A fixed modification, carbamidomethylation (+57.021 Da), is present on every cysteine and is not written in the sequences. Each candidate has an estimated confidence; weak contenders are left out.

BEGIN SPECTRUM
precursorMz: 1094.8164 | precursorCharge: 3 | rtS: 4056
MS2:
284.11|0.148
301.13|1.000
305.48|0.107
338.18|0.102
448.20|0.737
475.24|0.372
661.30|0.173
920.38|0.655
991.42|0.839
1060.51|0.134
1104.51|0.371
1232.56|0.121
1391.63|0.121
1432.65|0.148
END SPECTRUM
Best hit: YHFISQQGVEAMSNEEAEQLAGSDADHYR
Reliability: 90%
Next best: n/a
PTMs: none | Calculated monoisotopic mass: 3281.4320 Da | Precursor error: -1.4 ppm | Matched intensity: 95% | Backbone bonds with an ion: 12 of 28 | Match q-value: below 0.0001
Fragment annotation: 338.18 y2; 475.24 y3; 661.30 y5; 920.38 y8; 991.42 y9; 1104.51 y10; 1232.56 y11; 1432.65 y13; 301.13 b2; 448.20 b3; 1060.51 b9; 1391.63 b12

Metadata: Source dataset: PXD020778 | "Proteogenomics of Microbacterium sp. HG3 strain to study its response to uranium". Sample source (organism): Microbacterium sp. Recorded for this sample: strain: HG3. Digestion of the proteins employed trypsin. Acquired on Q Exactive HF.